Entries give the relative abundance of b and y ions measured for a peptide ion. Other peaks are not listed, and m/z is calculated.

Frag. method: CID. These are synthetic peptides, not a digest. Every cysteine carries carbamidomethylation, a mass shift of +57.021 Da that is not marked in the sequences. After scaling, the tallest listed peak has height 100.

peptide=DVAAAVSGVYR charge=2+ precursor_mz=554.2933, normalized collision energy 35
175.119	2	y1+
215.103	18	b2+
286.140	28	b3+
338.182	33	y2+
357.177	32	b4+
376.208	1	y7++
428.214	55	b5+
437.251	11	y3+
447.246	23	y9++
494.272	96	y4+
496.780	2	y10++
527.282	75	b6+
581.304	100	y5+
614.314	67	b7+
671.336	6	b8+
680.373	75	y6+
751.410	59	y7+
770.404	25	b9+
822.447	27	y8+
893.484	34	y9+
933.468	6	b10+

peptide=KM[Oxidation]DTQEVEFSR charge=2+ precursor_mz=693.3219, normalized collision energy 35
262.151	11	y2+
276.138	6	b2+
319.169	1	y5++
375.160	1	b6++
391.165	19	b3+
409.219	60	y3+
424.695	1	b7++
447.719	1	y7++
489.216	5	b8++
492.212	6	b4+
498.243	1	y8++
538.262	62	y4+
562.750	1	b9++
606.266	1	b10++
620.271	25	b5+
629.274	36	y10++
637.330	62	y5+
749.313	18	b6+
766.373	52	y6+
848.382	18	b7+
894.432	42	y7+
977.424	35	b8+
995.479	90	y8+
1110.506	98	y9+
1124.493	7	b9+
1211.525	6	b10+
1257.542	100	y10+

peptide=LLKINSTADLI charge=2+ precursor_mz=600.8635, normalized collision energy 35
227.175	9	b2+
245.186	13	y2+
355.270	10	b3+
360.213	5	y3+
431.250	5	y4+
468.354	12	b4+
478.774	44	b9++
532.298	7	y5+
535.316	100	b10++
544.322	6	y10++
582.397	39	b5+
619.330	13	y6+
669.429	9	b6+
733.373	8	y7+
770.477	10	b7+
841.514	20	b8+
846.457	25	y8+
956.541	57	b9+
974.552	34	y9+
1069.625	26	b10+
1087.636	2	y10+

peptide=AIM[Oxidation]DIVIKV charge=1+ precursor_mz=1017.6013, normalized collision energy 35
332.164	4	b3+
359.265	2	y3+
447.191	22	b4+
458.334	9	y4+
560.275	37	b5+
571.418	9	y5+
659.343	100	b6+
686.445	3	y6+
772.427	48	b7+
833.480	3	y7+
900.522	8	b8+
946.564	1	y8+

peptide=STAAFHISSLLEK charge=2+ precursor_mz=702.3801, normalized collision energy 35
260.124	6	b3+
276.155	6	y2+
308.148	1	b6++
331.161	11	b4+
389.239	9	y3+
395.239	1	y7++
408.206	1	b8++
463.769	20	y8++
478.230	5	b5+
502.324	6	y4+
508.264	1	b10++
537.303	15	y9++
564.806	1	b11++
572.822	27	y10++
589.356	14	y5+
608.340	57	y11++
615.289	29	b6+
629.327	2	b12++
658.864	8	y12++
676.388	74	y6+
728.373	27	b7+
789.472	60	y7+
815.405	9	b8+
902.437	4	b9+
926.531	100	y8+
1015.521	10	b10+
1073.599	44	y9+
1128.605	19	b11+
1144.636	12	y10+
1215.673	7	y11+
1257.647	18	b12+

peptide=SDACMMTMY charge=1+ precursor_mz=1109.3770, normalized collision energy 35
313.122	1	y2+
414.169	1	y3+
434.134	1	b4+
545.210	2	y4+
565.174	6	b5+
676.250	2	y5+
696.215	15	b6+
797.263	21	b7+
836.281	3	y6+
907.318	1	y7+
928.303	100	b8+
1022.345	1	y8+